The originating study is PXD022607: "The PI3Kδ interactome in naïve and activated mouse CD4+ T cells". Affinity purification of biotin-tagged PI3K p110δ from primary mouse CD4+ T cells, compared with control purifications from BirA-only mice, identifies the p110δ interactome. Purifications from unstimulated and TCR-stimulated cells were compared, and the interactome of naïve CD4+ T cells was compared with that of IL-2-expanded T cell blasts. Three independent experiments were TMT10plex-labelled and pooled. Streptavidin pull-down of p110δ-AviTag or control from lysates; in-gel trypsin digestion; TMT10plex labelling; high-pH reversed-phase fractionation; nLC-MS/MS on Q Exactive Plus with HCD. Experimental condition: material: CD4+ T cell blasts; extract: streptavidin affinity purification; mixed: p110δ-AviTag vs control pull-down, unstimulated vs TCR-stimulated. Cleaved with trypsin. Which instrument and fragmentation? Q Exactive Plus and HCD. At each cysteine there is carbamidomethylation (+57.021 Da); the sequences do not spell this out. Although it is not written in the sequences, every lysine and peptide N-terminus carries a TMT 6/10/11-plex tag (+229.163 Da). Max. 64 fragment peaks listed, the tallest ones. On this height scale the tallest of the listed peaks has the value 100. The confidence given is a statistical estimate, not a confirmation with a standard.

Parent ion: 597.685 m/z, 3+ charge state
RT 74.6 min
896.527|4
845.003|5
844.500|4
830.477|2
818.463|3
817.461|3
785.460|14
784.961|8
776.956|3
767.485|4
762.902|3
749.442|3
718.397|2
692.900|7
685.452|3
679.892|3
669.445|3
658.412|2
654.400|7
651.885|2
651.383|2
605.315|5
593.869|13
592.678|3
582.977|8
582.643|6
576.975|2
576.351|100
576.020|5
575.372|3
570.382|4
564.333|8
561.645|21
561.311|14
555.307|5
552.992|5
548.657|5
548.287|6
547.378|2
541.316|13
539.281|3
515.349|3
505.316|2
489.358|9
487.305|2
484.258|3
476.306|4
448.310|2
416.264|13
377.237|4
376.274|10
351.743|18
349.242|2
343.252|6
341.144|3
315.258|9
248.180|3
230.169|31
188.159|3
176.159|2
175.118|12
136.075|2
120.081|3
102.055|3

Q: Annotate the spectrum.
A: y1 +R at 175.12; y4^2 +GLK at 351.74; y5^2 +E at 416.26; y8^2 +LLE at 593.87; y9^2 +D at 651.38; b1 +L at 343.25; b3 +M[Oxidation]D at 605.32; b4 +L at 718.40; y2-NH3 at 515.35; y4-NH3 at 685.45; b3-CH4SO at 541.32; b4-CH4SO at 654.40; b5-CH4SO at 767.49; b6-CH4SO at 896.53; a1 at 315.26; parent-CH4SO^3 at 576.35; imm E at 102.06; intact tag at 230.17; y9^2 isotope at 651.89

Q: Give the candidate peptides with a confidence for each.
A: LM[Oxidation]DLLEEGLKR, probability 99%

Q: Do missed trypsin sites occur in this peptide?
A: Cleavage did not occur after K10; the total is 1.

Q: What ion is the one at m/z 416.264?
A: Peak m/z 416.264 -> y5^2: the last 5 residues (EGLKR), charge 2+.

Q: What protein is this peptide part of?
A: Arginine--tRNA ligase, cytoplasmic (Rars1, Q9D0I9), residues 462 to 472.

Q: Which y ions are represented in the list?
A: y1, y4, y5, y8 and y9.